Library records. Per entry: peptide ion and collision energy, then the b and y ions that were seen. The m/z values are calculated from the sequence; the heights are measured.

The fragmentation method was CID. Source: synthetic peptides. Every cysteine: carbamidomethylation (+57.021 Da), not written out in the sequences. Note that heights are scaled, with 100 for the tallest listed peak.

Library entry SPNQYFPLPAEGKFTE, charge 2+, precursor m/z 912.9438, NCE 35
299.135:1% b3
396.177:2% y3
427.194:7% b4
439.716:1% y8++
496.258:1% y9++
524.271:3% y4
581.293:16% y5
590.257:14% b5
618.319:1% y11++
699.851:1% y12++
710.336:10% y6
715.359:1% b13++
737.325:26% b6
781.373:4% y7
788.893:5% b14++
834.378:2% b7
878.425:68% y8
947.462:35% b8
991.509:5% y9
1044.515:2% b9
1088.562:100% y10
1115.552:8% b10
1235.631:48% y11
1244.595:14% b11
1301.616:2% b12
1398.694:14% y12
1429.711:6% b13
1526.753:3% y13
1576.779:2% b14
1640.796:2% y14
1677.827:1% b15
1737.848:1% y15

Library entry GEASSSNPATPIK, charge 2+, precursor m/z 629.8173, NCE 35
187.071:4% b2
258.108:10% b3
260.197:2% y2
345.140:10% b4
357.250:100% y3
414.235:10% y8++
432.173:6% b5
458.297:45% y4
501.267:17% y10++
519.205:14% b6
529.334:3% y5
536.785:57% y11++
601.307:7% y12++
626.387:1% y6
633.247:1% b7
730.300:1% b8
740.430:28% y7
801.337:21% b9
827.462:50% y8
902.385:71% b10
914.494:34% y9
999.438:2% b11
1001.526:23% y10
1072.563:9% y11
1112.522:17% b12

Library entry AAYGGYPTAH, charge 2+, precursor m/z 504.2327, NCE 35
143.081:1% b2
156.077:1% y1
227.114:1% y2
306.145:6% b3
323.153:1% y6++
328.162:1% y3
351.664:1% y7++
363.166:8% b4
420.188:5% b5
425.214:26% y4
433.196:100% y8++
468.714:3% y9++
583.251:15% b6
588.278:8% y5
645.299:16% y6
680.304:1% b7
702.321:26% y7
781.352:1% b8
852.389:1% b9
865.384:10% y8
936.421:1% y9

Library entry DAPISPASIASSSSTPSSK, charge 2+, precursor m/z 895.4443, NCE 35
284.124:1% b3
321.177:1% y3
397.208:3% b4
418.230:11% y4
434.206:1% y9++
484.240:18% b5
519.277:6% y5
526.267:1% y11++
605.302:1% y13++
606.309:2% y6
652.330:3% b7
653.828:5% y14++
693.341:5% y7
697.344:4% y15++
739.362:4% b8
780.373:7% y8
802.412:96% y17++
837.931:8% y18++
852.446:11% b9
867.405:24% y9
923.483:38% b10
938.443:19% y10
1010.515:3% b11
1051.527:6% y11
1097.547:2% b12
1138.559:9% y12
1184.579:4% b13
1209.596:1% y13
1271.611:3% b14
1306.649:100% y14
1372.659:10% b15
1393.681:8% y15
1469.712:1% b16
1556.744:3% b17
1603.817:1% y17
1643.776:1% b18

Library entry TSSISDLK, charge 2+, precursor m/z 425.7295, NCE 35
147.113:2% y1
189.087:28% b2
260.197:28% y2
276.119:3% b3
288.174:1% y5++
331.690:4% y6++
375.206:5% y7++
375.224:5% y3
389.203:4% b4
462.256:18% y4
476.235:1% b5
575.340:15% y5
591.262:13% b6
662.372:100% y6
704.346:2% b7
749.404:6% y7

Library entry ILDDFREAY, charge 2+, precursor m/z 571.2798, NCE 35
182.081:9% y1
227.175:23% b2
253.118:3% y2
342.202:7% b3
343.169:1% y5++
380.703:1% b6++
382.161:1% y3
445.224:1% b7++
457.229:8% b4
458.196:3% y7++
480.743:25% b8++
514.738:5% y8++
538.262:7% y4
604.298:3% b5
685.330:11% y5
760.399:5% b6
800.357:12% y6
889.441:4% b7
915.384:100% y7
960.479:36% b8
1028.468:7% y8

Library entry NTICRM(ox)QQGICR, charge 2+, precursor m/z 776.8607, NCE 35
329.182:9% b3
335.150:42% y2
381.190:13% y6++
448.234:16% y3
454.707:3% y7++
460.707:12% b7++
489.213:22% b4
505.255:65% y4
553.247:20% b9++
609.790:18% b10++
633.314:57% y5
645.314:61% b5
669.315:42% y10++
719.839:62% y11++
761.372:70% y6
792.349:24% b6
908.408:93% y7
920.408:27% b7
1048.466:62% b8
1105.488:32% b9
1218.572:100% b10
1378.602:55% b11

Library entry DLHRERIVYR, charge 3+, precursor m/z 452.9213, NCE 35
169.595:1% y2++
175.119:20% y1
219.129:1% y3++
229.118:4% b2
261.643:3% b4++
275.671:3% y4++
326.164:4% b5++
338.182:20% y2
353.722:89% y5++
366.177:13% b3
404.215:60% b6++
418.243:100% y6++
437.251:32% y3
460.757:5% b7++
496.293:13% y7++
510.291:29% b8++
522.278:9% b4
550.335:61% y4
564.823:12% y8++
591.823:39% b9++
621.365:1% y9++
651.321:24% b5
706.436:1% y5
807.422:1% b6
835.478:1% y6
920.506:1% b7
1019.574:1% b8

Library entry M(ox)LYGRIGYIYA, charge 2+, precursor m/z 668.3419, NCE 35
253.118:30% y2
261.127:6% b2
319.160:1% b5++
366.202:9% y3
375.702:1% b6++
404.213:1% b7++
424.190:10% b3
428.240:1% y7++
481.212:1% b4
485.744:19% b8++
529.266:3% y4
538.282:2% y9++
542.286:62% b9++
586.287:3% y5
623.818:100% b10++
637.313:8% b5
699.371:3% y6
750.397:11% b6
807.418:8% b7
855.472:1% y7
912.494:18% y8
970.482:35% b8
1075.557:17% y9
1083.566:88% b9
1188.641:1% y10
1246.629:1% b10

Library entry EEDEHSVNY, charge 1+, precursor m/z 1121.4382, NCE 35
374.119:2% b3
395.193:1% y3
482.225:1% y4
503.162:1% b4
619.283:21% y5
640.221:39% b5
727.253:44% b6
748.326:22% y6
826.321:100% b7
863.353:15% y7
940.364:91% b8
992.396:7% y8

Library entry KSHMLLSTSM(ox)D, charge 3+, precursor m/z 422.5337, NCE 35
134.045:14% y1
177.100:1% b3++
216.134:1% b2
281.080:11% y2
299.163:4% b5++
353.193:1% b3
355.705:8% b6++
368.112:3% y3
399.221:3% b7++
449.744:11% b8++
469.160:1% y4
484.234:31% b4
493.260:33% b9++
525.733:3% y9++
556.192:2% y5
566.778:100% b10++
569.249:13% y10++
597.318:2% b5
669.276:1% y6
710.402:2% b6
782.360:1% y7
797.434:1% b7
898.482:1% b8

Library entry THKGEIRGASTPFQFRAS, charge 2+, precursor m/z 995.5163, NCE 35
333.188:7% y3
367.209:12% b3
424.230:9% b4
480.257:23% y4
519.278:3% b10++
553.273:31% b5
556.280:6% y10++
608.315:11% y5
618.328:6% b12++
666.357:24% b6
755.383:17% y6
783.905:12% y14++
822.458:69% b7
852.436:78% y7
879.480:55% b8
942.995:80% b17++
950.517:26% b9
953.484:49% y8
1037.549:9% b10
1040.516:29% y9
1111.553:30% y10
1138.596:18% b11
1168.575:100% y11
1235.649:4% b12
1324.676:3% y12
1382.718:9% b13
1437.760:18% y13
1510.776:8% b14
1566.802:3% y14
1623.824:1% y15
1657.844:5% b15
1751.919:1% y16